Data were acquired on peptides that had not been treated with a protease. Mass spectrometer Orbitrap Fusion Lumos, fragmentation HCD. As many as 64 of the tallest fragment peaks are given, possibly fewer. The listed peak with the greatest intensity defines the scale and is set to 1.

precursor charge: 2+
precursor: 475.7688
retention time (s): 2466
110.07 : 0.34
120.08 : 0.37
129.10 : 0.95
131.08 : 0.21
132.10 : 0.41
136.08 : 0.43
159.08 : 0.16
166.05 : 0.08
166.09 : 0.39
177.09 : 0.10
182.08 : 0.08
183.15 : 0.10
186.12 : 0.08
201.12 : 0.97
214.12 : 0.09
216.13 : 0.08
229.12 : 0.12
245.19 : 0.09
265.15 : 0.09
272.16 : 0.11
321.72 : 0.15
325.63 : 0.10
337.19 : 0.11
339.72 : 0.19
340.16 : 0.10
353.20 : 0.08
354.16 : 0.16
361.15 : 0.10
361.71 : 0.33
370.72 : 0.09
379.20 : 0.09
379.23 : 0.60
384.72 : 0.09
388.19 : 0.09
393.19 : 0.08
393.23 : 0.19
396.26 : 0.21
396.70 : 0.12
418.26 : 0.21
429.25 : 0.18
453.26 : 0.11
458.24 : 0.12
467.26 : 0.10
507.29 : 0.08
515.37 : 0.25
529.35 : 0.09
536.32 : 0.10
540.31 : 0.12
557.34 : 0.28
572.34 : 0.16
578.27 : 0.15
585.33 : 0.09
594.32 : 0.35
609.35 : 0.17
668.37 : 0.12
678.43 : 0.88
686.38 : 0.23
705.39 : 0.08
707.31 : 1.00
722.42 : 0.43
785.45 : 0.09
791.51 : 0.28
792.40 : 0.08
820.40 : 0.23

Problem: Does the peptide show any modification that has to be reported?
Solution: No, none.

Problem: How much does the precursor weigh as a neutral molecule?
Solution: Computed: 949.523 Da. Method: (m/z − 1.00728) × 2.

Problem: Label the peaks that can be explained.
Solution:
166.09 → y1
265.15 → y2
379.20 → y3
507.29 → y4
594.32 → y5
722.42 → y6
361.71 → y6++
418.26 → y7++
229.12 → b2
572.34 → b5
686.38 → b6
785.45 → b7
393.23 → b7++
705.39 → y6-NH3
353.20 → y6-NH3++
668.37 → b6-H2O
384.72 → b7-NH3++
201.12 → a2
467.26 → precursor-NH3++
429.25 → SKNV internal
120.08 → F immonium

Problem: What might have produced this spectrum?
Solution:
#1 DLKSKNVF | 0.99

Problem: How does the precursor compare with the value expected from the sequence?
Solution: The error is -0.2 ppm relative to the theoretical m/z of 475.7689.